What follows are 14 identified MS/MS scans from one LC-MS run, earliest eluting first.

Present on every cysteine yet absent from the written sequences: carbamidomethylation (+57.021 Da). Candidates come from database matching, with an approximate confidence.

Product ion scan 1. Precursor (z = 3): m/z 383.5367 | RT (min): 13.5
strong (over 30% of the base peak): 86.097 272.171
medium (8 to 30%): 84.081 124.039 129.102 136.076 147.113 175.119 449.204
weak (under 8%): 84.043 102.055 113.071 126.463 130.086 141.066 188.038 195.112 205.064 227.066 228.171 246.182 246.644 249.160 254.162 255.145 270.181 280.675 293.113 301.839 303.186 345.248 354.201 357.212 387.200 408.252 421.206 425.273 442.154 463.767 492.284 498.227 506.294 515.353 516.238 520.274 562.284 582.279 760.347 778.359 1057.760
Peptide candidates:
#1 VKEYIEDPR (prob. 0.99)
Bonds covered: 7 of 8 | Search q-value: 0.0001 | Protein's organism: Sordaria macrospora | Residues the ladder does not order: V1-K2
Annotation: 84.043 = immonium E-H2O, 84.081 = immonium K-NH3, 86.097 = immonium L/I, 102.055 = immonium E, 136.076 = immonium Y, 175.119 = y1, 228.171 = b2, 254.162 = y2-H2O, 255.145 = y2-NH3, 272.171 = y2, 293.113 = internal EY, 357.212 = b3, 387.200 = y3, 421.206 = internal KEY, 492.284 = a4, 498.227 = y4-H2O, 516.238 = y4, 520.274 = b4

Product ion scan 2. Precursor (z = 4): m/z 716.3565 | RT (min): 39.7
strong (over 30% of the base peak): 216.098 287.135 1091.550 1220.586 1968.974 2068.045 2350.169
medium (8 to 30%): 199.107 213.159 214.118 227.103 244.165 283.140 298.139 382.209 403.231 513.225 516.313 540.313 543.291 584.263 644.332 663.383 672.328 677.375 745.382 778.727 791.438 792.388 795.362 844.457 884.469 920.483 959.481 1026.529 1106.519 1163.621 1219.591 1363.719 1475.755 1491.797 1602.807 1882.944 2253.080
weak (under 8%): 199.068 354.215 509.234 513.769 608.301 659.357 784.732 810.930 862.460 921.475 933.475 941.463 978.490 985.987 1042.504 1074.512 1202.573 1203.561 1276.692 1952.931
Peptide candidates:
#1 SQAPEPGQVSDFQQSIGSVKDHPAQPK (prob. 0.99)
Bonds covered: 15 of 26 | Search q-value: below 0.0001 | Protein's organism: Sordaria macrospora | Residues the ladder does not order: S1-Q2, P4-E5, P6-Q8, D11-Q13, G17-V19, P23-Q25, P26-K27
Annotation: 199.068 = b2-NH3, 199.107 = internal PE-CO, 216.098 = b2, 227.103 = internal PE, 244.165 = y2, 283.140 = internal PGQ, 287.135 = b3, 298.139 = internal APE, 354.215 = y3-H2O, 382.209 = internal PGQV, 509.234 = internal PEPGQ, 513.225 = b5, 540.313 = y5, 584.263 = internal PGQVSD, 608.301 = internal PEPGQV, 677.375 = y6, 792.388 = y7, 795.362 = b8, 920.483 = y8, 941.463 = y17²⁺, 1163.621 = y11, 1276.692 = y12, 1363.719 = y13, 1491.797 = y14, 1602.807 = y15-NH3, 1968.974 = y18, 2068.045 = y19, 2350.169 = y22
Looks chimeric with: GGVIM(ox)DVTTPAEAR/2 at m/z 716.86, with 214.118 = b3, 543.291 = y5, 644.332 = y6, 745.382 = y7, 959.481 = y9, 1106.519 = y10, 1219.591 = y11

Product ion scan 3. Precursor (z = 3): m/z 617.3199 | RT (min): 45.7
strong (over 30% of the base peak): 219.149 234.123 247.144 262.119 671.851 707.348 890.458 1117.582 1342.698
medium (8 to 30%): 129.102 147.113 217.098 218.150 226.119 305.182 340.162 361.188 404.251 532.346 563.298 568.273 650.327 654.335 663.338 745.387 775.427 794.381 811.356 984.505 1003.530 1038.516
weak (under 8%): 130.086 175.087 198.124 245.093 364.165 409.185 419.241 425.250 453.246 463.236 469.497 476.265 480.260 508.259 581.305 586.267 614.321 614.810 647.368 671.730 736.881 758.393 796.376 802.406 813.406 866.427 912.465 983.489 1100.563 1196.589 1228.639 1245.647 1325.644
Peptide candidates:
#1 VFNFPQNIDQDKVSAK (prob. 0.99)
Bonds covered: 14 of 15 | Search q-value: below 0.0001 | Protein's organism: Sordaria macrospora | Residues the ladder does not order: V1-F2
Annotation: 129.102 = y1-H2O, 130.086 = y1-NH3, 147.113 = y1, 198.124 = internal PQ-CO, 218.150 = y2, 219.149 = a2, 226.119 = internal PQ, 234.123 = internal FN-CO, 247.144 = b2, 262.119 = internal FN, 305.182 = y3, 340.162 = internal PQN, 361.188 = b3, 404.251 = y4, 409.185 = internal FNF, 453.246 = internal PQNI, 480.260 = a4, 508.259 = b4, 532.346 = y5, 568.273 = internal PQNID, 614.321 = y11-H2O²⁺, 614.810 = y11-NH3²⁺, 647.368 = y6, 663.338 = y12-NH3²⁺, 671.851 = y12²⁺, 736.881 = y13-NH3²⁺, 745.387 = y13²⁺, 775.427 = y7, 802.406 = y14²⁺, 890.458 = y8, 1003.530 = y9, 1100.563 = y10-NH3, 1117.582 = y10, 1245.647 = y11, 1342.698 = y12
Looks chimeric with: STGVHVLSMAASGSSGMLR/3 at m/z 616.64, with 419.241 = y3, 476.265 = y4, 563.298 = y5, 581.305 = b6, 650.327 = y6, 707.348 = y7, 794.381 = y8, 912.465 = b9

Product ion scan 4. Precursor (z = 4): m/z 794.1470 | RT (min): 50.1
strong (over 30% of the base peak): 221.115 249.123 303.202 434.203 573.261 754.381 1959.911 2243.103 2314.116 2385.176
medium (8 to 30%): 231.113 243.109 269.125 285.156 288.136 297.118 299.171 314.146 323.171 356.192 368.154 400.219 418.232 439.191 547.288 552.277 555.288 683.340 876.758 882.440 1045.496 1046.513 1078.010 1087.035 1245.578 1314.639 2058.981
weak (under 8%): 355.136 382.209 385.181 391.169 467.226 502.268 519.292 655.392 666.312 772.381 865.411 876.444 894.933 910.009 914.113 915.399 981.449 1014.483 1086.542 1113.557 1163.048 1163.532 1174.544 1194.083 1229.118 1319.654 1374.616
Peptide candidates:
#1 FTGQLGNAAAALVGDREKEAEYQAQHDVGK (prob. 0.99)
Bonds covered: 19 of 29 | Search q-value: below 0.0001 | Protein's organism: Sordaria macrospora | Residues the ladder does not order: F1-T2, G3-Q4, G6-A8, G14-K18, V28-K30
Annotation: 231.113 = b2-H2O, 243.109 = internal GNA, 249.123 = b2, 285.156 = internal LGN, 288.136 = b3-H2O, 299.171 = internal GQL, 303.202 = y3, 314.146 = internal GNAA, 356.192 = internal GQLG, 400.219 = y4-H2O, 418.232 = y4, 434.203 = b4, 519.292 = a5, 547.288 = b5, 555.288 = y5, 666.312 = y6-NH3, 683.340 = y6, 754.381 = y7, 865.411 = y8-NH3, 882.440 = y8, 914.113 = y26³⁺, 1045.496 = y9, 1078.010 = y19-NH3²⁺, 1086.542 = y19²⁺, 1174.544 = y10, 1245.578 = y11, 1374.616 = y12, 1959.911 = y17, 2058.981 = y18, 2243.103 = y20, 2314.116 = y21, 2385.176 = y22

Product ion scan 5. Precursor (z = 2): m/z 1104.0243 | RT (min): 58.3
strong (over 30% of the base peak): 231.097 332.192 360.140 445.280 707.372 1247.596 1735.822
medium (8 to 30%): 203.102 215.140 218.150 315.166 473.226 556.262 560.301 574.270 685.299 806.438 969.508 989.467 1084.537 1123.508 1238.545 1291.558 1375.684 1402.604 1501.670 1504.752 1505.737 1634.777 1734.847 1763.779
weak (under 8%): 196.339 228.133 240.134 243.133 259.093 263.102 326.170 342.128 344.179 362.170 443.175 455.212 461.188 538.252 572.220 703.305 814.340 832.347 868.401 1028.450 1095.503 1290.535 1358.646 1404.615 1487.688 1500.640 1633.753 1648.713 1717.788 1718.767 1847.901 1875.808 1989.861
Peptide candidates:
#1 TEEITEEKYDYVFDLNAK (prob. 0.99)
Bonds covered: 15 of 17 | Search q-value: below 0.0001 | Protein's organism: Sordaria macrospora | Residues the ladder does not order: T1-E2, A17-K18
Annotation: 203.102 = a2, 215.140 = internal IT, 218.150 = y2, 228.133 = internal LN, 231.097 = b2, 243.133 = internal EI, 259.093 = internal EE, 263.102 = internal FD, 315.166 = y3-NH3, 326.170 = internal EIT-H2O, 332.192 = y3, 342.128 = b3-H2O, 344.179 = internal EIT, 360.140 = b3, 362.170 = internal VFD, 445.280 = y4, 455.212 = b4-H2O, 473.226 = b4, 556.262 = b5-H2O, 560.301 = y5, 574.270 = b5, 685.299 = b6-H2O, 703.305 = b6, 707.372 = y6, 806.438 = y7, 814.340 = b7-H2O, 832.347 = b7, 969.508 = y8, 1084.537 = y9, 1095.503 = p-NH3²⁺, 1123.508 = b9, 1238.545 = b10, 1247.596 = y10, 1358.646 = y11-NH3, 1375.684 = y11, 1487.688 = y12-NH3, 1504.752 = y12, 1633.753 = y13, 1717.788 = y14-NH3, 1734.847 = y14, 1847.901 = y15, 1989.861 = b16

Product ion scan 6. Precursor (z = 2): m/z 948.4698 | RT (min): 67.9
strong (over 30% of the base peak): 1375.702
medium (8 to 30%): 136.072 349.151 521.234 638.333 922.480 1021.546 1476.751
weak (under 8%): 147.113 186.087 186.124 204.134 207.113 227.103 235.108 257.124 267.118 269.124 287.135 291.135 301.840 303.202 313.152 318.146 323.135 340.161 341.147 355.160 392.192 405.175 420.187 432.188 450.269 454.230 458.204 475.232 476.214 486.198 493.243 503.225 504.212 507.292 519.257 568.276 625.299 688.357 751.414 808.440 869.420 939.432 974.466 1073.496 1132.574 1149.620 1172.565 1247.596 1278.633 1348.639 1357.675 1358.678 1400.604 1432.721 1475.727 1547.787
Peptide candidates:
#1 YANATPEQVNGLMGFVGK (prob. 0.99)
Bonds covered: 14 of 17 | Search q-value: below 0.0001 | Protein's organism: Sordaria macrospora | Residues the ladder does not order: Y1-A2, P6-Q8
Annotation: 147.113 = y1, 186.087 = internal AN, 186.124 = y2-H2O, 204.134 = y2, 207.113 = a2, 227.103 = internal PE, 235.108 = b2, 257.124 = internal ANA, 269.124 = internal NAT-H2O, 287.135 = internal NAT, 303.202 = y3, 349.151 = b3, 355.160 = internal PEQ, 392.192 = a4, 420.187 = b4, 450.269 = y4, 454.230 = internal PEQV, 493.243 = a5, 503.225 = b5-H2O, 504.212 = b5-NH3, 507.292 = y5, 521.234 = b5, 568.276 = internal PEQVN, 638.333 = y6, 688.357 = y13²⁺, 751.414 = y7, 808.440 = y8, 922.480 = y9, 974.466 = b9, 1021.546 = y10, 1132.574 = y11-NH3, 1358.678 = y13-NH3, 1375.702 = y13, 1476.751 = y14, 1547.787 = y15

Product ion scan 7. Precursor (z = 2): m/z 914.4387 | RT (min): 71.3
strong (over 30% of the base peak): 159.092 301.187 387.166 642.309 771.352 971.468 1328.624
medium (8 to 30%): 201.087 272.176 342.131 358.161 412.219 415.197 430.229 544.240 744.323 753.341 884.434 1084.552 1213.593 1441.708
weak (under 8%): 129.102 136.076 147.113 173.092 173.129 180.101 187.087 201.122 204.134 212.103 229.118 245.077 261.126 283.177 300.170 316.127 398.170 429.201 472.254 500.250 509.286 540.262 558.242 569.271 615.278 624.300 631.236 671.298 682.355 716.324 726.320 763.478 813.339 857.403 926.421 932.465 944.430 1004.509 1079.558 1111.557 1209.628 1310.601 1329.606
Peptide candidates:
#1 AEWIDELSIEPDEPGK (prob. 0.99)
Bonds covered: 13 of 15 | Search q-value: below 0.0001 | Protein's organism: Sordaria macrospora | Residues the ladder does not order: A1-E2, P11-D12
Annotation: 129.102 = y1-H2O, 147.113 = y1, 159.092 = immonium W, 173.092 = a2, 173.129 = internal LS-CO, 201.087 = b2, 201.122 = internal LS, 204.134 = y2, 229.118 = internal ID, 245.077 = internal DE, 272.176 = internal WI-CO, 283.177 = y3-H2O, 300.170 = internal WI, 301.187 = y3, 316.127 = internal EW, 342.131 = internal EPD, 358.161 = internal IDE, 387.166 = b3, 412.219 = y4-H2O, 415.197 = internal WID, 430.229 = y4, 472.254 = a4, 500.250 = b4, 544.240 = internal EWID, 615.278 = b5, 624.300 = y6-H2O, 642.309 = y6, 716.324 = a6, 744.323 = b6, 753.341 = y7-H2O, 771.352 = y7, 857.403 = b7, 884.434 = y8, 926.421 = b8-H2O, 944.430 = b8, 971.468 = y9, 1084.552 = y10, 1213.593 = y11, 1310.601 = y12-H2O, 1328.624 = y12, 1441.708 = y13

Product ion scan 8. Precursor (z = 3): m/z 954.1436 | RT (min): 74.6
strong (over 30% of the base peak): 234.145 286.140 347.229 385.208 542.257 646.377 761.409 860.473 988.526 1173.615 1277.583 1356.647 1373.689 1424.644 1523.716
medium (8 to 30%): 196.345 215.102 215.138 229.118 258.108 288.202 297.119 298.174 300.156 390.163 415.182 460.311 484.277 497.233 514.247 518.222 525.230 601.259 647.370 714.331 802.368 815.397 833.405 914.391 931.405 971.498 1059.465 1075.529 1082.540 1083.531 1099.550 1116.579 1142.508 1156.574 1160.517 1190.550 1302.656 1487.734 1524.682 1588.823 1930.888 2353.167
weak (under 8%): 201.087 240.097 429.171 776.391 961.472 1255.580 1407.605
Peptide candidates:
#1 IDAAGNPYEQTITLAEGQQVDGEIISK (prob. 0.99)
Bonds covered: 18 of 26 | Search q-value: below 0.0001 | Protein's organism: Sordaria macrospora | Residues the ladder does not order: I1-D2, A4-N6, P7-Y8, I12-L14, G22-E23, S26-K27
Annotation: 201.087 = internal AE, 215.102 = internal VD, 215.138 = internal TI, 229.118 = b2, 234.145 = y2, 240.097 = internal EQ-H2O, 258.108 = internal EQ, 300.156 = b3, 347.229 = y3, 390.163 = internal PYE, 415.182 = internal DGEI, 460.311 = y4, 518.222 = internal PYEQ, 525.230 = b6-NH3, 542.257 = b6, 646.377 = y6, 761.409 = y7, 802.368 = b8, 860.473 = y8, 914.391 = b9-NH3, 931.405 = b9, 971.498 = y9-NH3, 988.526 = y9, 1059.465 = b10, 1099.550 = y10-NH3, 1116.579 = y10, 1142.508 = b11-H2O, 1156.574 = y11-NH3, 1160.517 = b11, 1173.615 = y11, 1255.580 = b12-H2O, 1302.656 = y12, 1356.647 = b13-H2O, 1373.689 = y13, 1487.734 = b14

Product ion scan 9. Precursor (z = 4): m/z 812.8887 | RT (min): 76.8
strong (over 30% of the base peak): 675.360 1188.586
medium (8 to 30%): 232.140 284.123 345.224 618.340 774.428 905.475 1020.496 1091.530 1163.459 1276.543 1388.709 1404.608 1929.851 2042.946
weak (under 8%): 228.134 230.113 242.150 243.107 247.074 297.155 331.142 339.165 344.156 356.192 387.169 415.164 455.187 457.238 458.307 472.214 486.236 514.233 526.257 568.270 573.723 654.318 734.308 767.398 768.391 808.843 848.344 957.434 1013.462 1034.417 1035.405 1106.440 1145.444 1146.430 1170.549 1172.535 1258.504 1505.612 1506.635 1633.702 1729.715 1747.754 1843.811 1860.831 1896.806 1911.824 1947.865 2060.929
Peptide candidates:
#1 GPPTHDENGEEIQTQNISIPADMVGCIIGR (prob. 0.99)
Bonds covered: 20 of 29 | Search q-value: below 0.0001 | Protein's organism: Sordaria macrospora | Residues the ladder does not order: G1-E7, G9-E10, T14-Q15, G29-R30
Annotation: 228.134 = internal NI, 230.113 = internal QT, 232.140 = y2, 242.150 = internal IQ, 243.107 = internal QN, 247.074 = internal DM, 284.123 = internal PAD, 331.142 = internal GCI, 344.156 = internal TQN, 345.224 = y3, 356.192 = internal QNI, 415.164 = internal PADM, 457.238 = internal TQNI, 458.307 = y4, 472.214 = internal QTQN, 514.233 = internal PADMV, 573.723 = b11-NH3²⁺, 618.340 = y5, 675.360 = y6, 734.308 = b7, 774.428 = y7, 808.843 = b15-NH3²⁺, 848.344 = b8, 905.475 = y8, 1020.496 = y9, 1034.417 = b10, 1091.530 = y10, 1145.444 = b11-H2O, 1146.430 = b11-NH3, 1163.459 = b11, 1172.535 = b22²⁺, 1188.586 = y11, 1276.543 = b12, 1388.709 = y13, 1404.608 = b13, 1633.702 = b15, 1747.754 = b16, 1843.811 = b17-NH3, 1860.831 = b17, 1929.851 = b18-H2O, 1947.865 = b18, 2042.946 = b19-H2O

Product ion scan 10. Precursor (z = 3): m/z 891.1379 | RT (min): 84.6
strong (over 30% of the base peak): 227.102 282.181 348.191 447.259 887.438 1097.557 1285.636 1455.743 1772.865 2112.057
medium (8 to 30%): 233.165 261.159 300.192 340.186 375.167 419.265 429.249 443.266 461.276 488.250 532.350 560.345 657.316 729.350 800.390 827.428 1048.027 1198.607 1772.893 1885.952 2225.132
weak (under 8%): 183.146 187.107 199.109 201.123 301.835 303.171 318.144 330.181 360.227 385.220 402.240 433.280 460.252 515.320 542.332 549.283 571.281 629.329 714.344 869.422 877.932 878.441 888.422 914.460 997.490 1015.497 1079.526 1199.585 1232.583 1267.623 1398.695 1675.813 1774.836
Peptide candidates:
#1 VSLFIPELPGYGISTPISAGTGEHTK (prob. 0.99)
Bonds covered: 15 of 25 | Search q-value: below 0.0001 | Protein's organism: Sordaria macrospora | Residues the ladder does not order: V1-S2, P6-E7, G10-Y11, G12-I13, P16-S18, G20-T21, G22-E23, H24-K26
Annotation: 187.107 = b2, 199.109 = internal TP, 201.123 = internal SL, 227.102 = internal PE, 233.165 = internal LF-CO, 261.159 = internal LF, 282.181 = b3-H2O, 300.192 = b3, 318.144 = internal PGY, 330.181 = internal SLF-H2O, 340.186 = internal IPE, 348.191 = internal SLF, 375.167 = internal PGYG, 385.220 = y3, 419.265 = a4, 429.249 = b4-H2O, 447.259 = b4, 461.276 = internal SLFI, 488.250 = internal PGYGI, 532.350 = a5, 542.332 = b5-H2O, 549.283 = y11²⁺, 560.345 = b5, 571.281 = y5, 729.350 = y7, 800.390 = y8, 869.422 = y9-H2O, 877.932 = y18-H2O²⁺, 878.441 = y18-NH3²⁺, 1048.027 = y21-NH3²⁺, 1097.557 = y11, 1198.607 = y12, 1267.623 = y13-H2O, 1285.636 = y13, 1455.743 = y15, 1675.813 = y17, 1772.893 = y18, 1885.952 = y19, 2112.057 = y21, 2225.132 = y22

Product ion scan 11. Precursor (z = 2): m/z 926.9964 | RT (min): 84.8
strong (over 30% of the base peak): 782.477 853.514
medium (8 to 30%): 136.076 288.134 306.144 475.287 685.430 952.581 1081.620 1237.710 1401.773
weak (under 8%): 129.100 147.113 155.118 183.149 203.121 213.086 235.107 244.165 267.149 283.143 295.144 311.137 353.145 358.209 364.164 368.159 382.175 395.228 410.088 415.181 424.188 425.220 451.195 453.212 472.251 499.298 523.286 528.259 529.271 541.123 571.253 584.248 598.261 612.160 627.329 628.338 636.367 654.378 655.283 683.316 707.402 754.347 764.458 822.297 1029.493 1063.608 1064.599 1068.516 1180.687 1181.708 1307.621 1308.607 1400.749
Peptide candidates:
#1 ASFFYGVEVAPPLSQLK (prob. 0.99)
Bonds covered: 11 of 16 | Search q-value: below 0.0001 | Protein's organism: Sordaria macrospora | Residues the ladder does not order: A1-F3, P12-L13, S14-L16
Annotation: 136.076 = immonium Y, 147.113 = y1, 235.107 = internal SF, 267.149 = internal FF-CO, 283.143 = internal FY-CO, 288.134 = b3-H2O, 295.144 = internal FF, 306.144 = b3, 311.137 = internal FY, 364.164 = internal SFF-H2O, 368.159 = internal FYG, 382.175 = internal SFF, 395.228 = internal PPLS, 425.220 = a4, 453.212 = b4, 475.287 = y4, 523.286 = internal PPLSQ, 598.261 = b5-H2O, 636.367 = internal PPLSQL, 655.283 = b6-H2O, 685.430 = y6, 754.347 = b7-H2O, 764.458 = y7-H2O, 782.477 = y7, 853.514 = y8, 952.581 = y9, 1063.608 = y10-H2O, 1064.599 = y10-NH3, 1081.620 = y10, 1180.687 = y11, 1237.710 = y12

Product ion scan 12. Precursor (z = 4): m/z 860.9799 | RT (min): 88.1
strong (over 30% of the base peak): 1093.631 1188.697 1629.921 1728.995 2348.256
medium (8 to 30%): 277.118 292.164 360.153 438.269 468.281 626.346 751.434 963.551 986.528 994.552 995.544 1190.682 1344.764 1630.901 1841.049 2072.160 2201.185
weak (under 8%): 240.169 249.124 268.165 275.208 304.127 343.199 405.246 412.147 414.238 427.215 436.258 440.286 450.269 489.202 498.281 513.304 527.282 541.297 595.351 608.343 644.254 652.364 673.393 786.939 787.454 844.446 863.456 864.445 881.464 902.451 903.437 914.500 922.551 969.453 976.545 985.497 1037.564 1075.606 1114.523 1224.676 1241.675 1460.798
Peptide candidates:
#1 SIGPIPAGSTLVFETELVGIDGVPKPESIVYKK (prob. 0.90)
Bonds covered: 14 of 32 | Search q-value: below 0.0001 | Protein's organism: Sordaria macrospora | Residues the ladder does not order: S1-I5, P6-T10, T15-L17, I20-D21, G22-V23, P24-K25, P26-V30
Annotation: 249.124 = internal FE-CO, 268.165 = internal IGP, 275.208 = y2, 277.118 = internal FE, 292.164 = internal YK, 427.215 = internal PESI, 436.258 = internal PIPAG, 438.269 = y3, 440.286 = a5, 450.269 = b5-H2O, 468.281 = b5, 527.282 = internal PAGSTL, 652.364 = internal PKPESI, 786.939 = y14²⁺, 863.456 = b10-H2O, 881.464 = b10, 963.551 = y8, 976.545 = b11-H2O, 994.552 = b11, 1075.606 = b12-H2O, 1093.631 = b12, 1188.697 = y10, 1344.764 = y12, 1629.921 = y15, 1728.995 = y16, 2072.160 = y19, 2201.185 = y20, 2348.256 = y21

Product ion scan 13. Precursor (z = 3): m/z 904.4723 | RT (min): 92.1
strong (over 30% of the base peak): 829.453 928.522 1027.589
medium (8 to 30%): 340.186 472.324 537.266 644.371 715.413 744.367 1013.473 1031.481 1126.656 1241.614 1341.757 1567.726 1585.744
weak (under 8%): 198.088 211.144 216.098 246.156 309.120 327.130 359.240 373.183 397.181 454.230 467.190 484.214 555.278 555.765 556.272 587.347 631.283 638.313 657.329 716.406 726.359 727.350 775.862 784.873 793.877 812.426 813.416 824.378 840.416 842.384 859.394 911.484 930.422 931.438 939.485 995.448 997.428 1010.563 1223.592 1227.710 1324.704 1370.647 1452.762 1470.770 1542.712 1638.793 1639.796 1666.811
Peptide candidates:
#1 SPNGQFIDATPIENTVVVNAGDLLAR (prob. 0.99)
Bonds covered: 19 of 25 | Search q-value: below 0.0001 | Protein's organism: Sordaria macrospora | Residues the ladder does not order: S1-Q5, P11-I12, A25-R26
Annotation: 198.088 = internal NT-H2O, 211.144 = internal PI, 216.098 = internal NT, 246.156 = y2, 340.186 = internal PIE, 359.240 = y3, 397.181 = internal PNGQ, 454.230 = internal PIEN, 467.190 = b5-NH3, 472.324 = y4, 484.214 = b5, 555.278 = internal PIENT, 587.347 = y5, 631.283 = b6, 644.371 = y6, 715.413 = y7, 726.359 = b7-H2O, 744.367 = b7, 812.426 = y8-NH3, 829.453 = y8, 859.394 = b8, 928.522 = y9, 930.422 = b9, 1010.563 = y10-NH3, 1013.473 = b10-H2O, 1027.589 = y10, 1031.481 = b10, 1126.656 = y11, 1227.710 = y12, 1241.614 = b12, 1341.757 = y13, 1370.647 = b13, 1567.726 = b15-H2O, 1585.744 = b15, 1666.811 = b16-H2O

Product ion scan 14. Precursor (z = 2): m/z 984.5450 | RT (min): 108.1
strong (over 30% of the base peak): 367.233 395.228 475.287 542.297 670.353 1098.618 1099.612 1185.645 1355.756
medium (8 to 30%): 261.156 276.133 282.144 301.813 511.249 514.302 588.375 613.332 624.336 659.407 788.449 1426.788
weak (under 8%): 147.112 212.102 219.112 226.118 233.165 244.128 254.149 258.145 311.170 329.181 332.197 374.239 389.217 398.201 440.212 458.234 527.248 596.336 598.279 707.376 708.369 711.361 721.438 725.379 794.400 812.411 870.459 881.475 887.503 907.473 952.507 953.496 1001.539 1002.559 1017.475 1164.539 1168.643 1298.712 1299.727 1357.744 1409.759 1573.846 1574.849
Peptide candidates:
#1 (pyro)-QAVIFAGLSPNVEAITINK (prob. 0.99)
Bonds covered: 14 of 18 | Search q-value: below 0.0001 | Protein's organism: Sordaria macrospora | Residues the ladder does not order: Q1-V3, P10-V12
Annotation: 147.112 = y1, 212.102 = internal PN, 219.112 = internal FA, 244.128 = y2-NH3, 254.149 = a3, 258.145 = internal GLS, 261.156 = y2, 276.133 = internal FAG, 282.144 = b3, 311.170 = internal PNV, 329.181 = internal TIN, 332.197 = internal IFA, 367.233 = a4, 374.239 = y3, 389.217 = internal IFAG, 395.228 = b4, 398.201 = internal SPNV, 440.212 = internal PNVE, 475.287 = y4, 511.249 = internal PNVEA, 514.302 = a5, 542.297 = b5, 588.375 = y5, 613.332 = b6, 624.336 = internal PNVEAI, 659.407 = y6, 670.353 = b7, 788.449 = y7, 870.459 = b9, 1098.618 = y10, 1185.645 = y11, 1298.712 = y12, 1355.756 = y13, 1409.759 = y14-NH3, 1426.788 = y14, 1573.846 = y15, 1574.849 = y15 iso1

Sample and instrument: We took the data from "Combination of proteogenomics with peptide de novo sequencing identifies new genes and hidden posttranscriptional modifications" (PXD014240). Organism of origin: Sordaria macrospora. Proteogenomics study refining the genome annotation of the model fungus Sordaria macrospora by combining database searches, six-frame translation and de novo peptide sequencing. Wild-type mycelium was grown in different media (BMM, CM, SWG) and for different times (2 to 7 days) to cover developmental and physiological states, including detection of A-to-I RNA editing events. Sample conditions: strain: R19027 (wild type); genotype: wild type; genome: PRJNA391581; material: mycelium; time: 7 days; medium: BMM liquid medium; method: trypsin digestion, pH 8. Proteolysis was carried out with trypsin.